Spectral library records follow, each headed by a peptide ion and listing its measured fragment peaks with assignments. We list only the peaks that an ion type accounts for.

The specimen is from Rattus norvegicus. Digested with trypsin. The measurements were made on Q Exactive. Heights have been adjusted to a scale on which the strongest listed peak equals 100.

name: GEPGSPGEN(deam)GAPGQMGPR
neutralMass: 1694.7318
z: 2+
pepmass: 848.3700
peak_mz: [155.081, 175.119, 224.104, 242.114, 284.124, 329.194, 428.180, 525.233, 634.792, 742.359, 746.330, 755.344, 813.402, 870.417, 985.451, 1114.484, 1171.534, 1268.549]
intensity: [44, 18, 17, 66, 31, 13, 28, 15, 36, 78, 11, 36, 12, 100, 61, 11, 25, 85]
annotation: ["int PG", "y1", "int PGS-H2O", "int PGS", "b3", "y3", "b5", "b6", "y13^2", "y7", "y16-H2O^2", "y16^2", "y8", "y9", "y10", "y11", "y12", "y13"]
P(correct): 99%

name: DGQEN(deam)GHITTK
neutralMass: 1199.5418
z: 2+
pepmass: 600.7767
peak_mz: [129.102, 130.087, 145.061, 147.114, 173.055, 186.086, 248.162, 258.109, 283.102, 301.113, 308.170, 310.115, 349.209, 423.198, 430.154, 462.295, 506.235, 656.375, 739.262, 771.394, 882.432, 900.433, 1011.463]
intensity: [58, 30, 29, 58, 63, 26, 39, 12, 29, 42, 14, 34, 84, 23, 12, 33, 29, 39, 19, 100, 37, 62, 12]
annotation: ["y1-H2O", "y1-NH3", "a2", "y1", "b2", "int GQ", "y2", "int QE", "b3-H2O", "b3", "int GHI", "int N(deam)GH", "y3", "int N(deam)GHI", "b4", "y4", "y9-NH3^2", "y6", "b7", "y7", "y8-H2O", "y8", "y9-NH3"]
P(correct): 99%

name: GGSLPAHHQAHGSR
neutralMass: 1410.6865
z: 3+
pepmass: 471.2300
peak_mz: [174.087, 175.119, 184.071, 202.081, 209.103, 266.124, 306.157, 319.174, 396.694, 456.235, 465.222, 500.748, 527.271, 549.267, 638.301, 655.325, 792.382, 1000.475]
intensity: [12, 22, 21, 67, 25, 10, 37, 28, 27, 30, 33, 16, 44, 39, 10, 73, 100, 7]
annotation: ["a3", "y1", "b3-H2O", "b3", "int AH", "int HQ", "int PAH", "y3", "y7^2", "y4", "y8^2", "y9^2", "y5", "y10^2", "y6-NH3", "y6", "y7", "y9"]
P(correct): 90%

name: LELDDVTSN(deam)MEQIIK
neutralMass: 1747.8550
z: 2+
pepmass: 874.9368
peak_mz: [129.103, 130.086, 147.113, 173.128, 201.125, 215.139, 229.120, 243.132, 258.109, 260.199, 344.144, 356.222, 389.150, 501.334, 630.389, 761.410, 963.496, 1064.512, 1163.594, 1278.648, 1393.659]
intensity: [22, 8, 28, 7, 16, 87, 14, 100, 15, 6, 37, 7, 5, 9, 8, 13, 32, 45, 7, 17, 22]
annotation: ["y1-H2O", "y1-NH3", "y1", "int VT-CO", "int VT", "a2", "int LD", "b2", "int EQ", "y2", "int LDD", "b3", "int MEQ", "y4", "y5", "y6", "y8", "y9", "y10", "y11", "y12"]
P(correct): 90%

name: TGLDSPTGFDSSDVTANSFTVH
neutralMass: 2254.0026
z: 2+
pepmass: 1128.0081
peak_mz: [120.080, 156.077, 159.076, 171.112, 199.108, 203.065, 229.120, 255.145, 272.159, 286.140, 356.190, 387.190, 456.207, 474.222, 503.260, 518.223, 590.294, 704.337, 775.372, 876.421, 891.402, 1177.540, 1264.577, 1379.589, 1583.676, 1584.666, 1684.775]
intensity: [15, 100, 18, 14, 12, 15, 11, 27, 15, 13, 25, 19, 17, 20, 16, 35, 18, 26, 25, 53, 12, 15, 25, 23, 12, 17, 9]
annotation: ["imm(F)", "y1", "b2", "int GL", "int PT", "int DS", "int LD", "y2", "b3", "int GLD", "y3", "b4", "b5-H2O", "b5", "y4", "int PTGFD", "y5", "y6", "y7", "b9", "y17^2", "y11", "y12", "b14", "y15", "y15 M+1", "y16"]
P(correct): 99%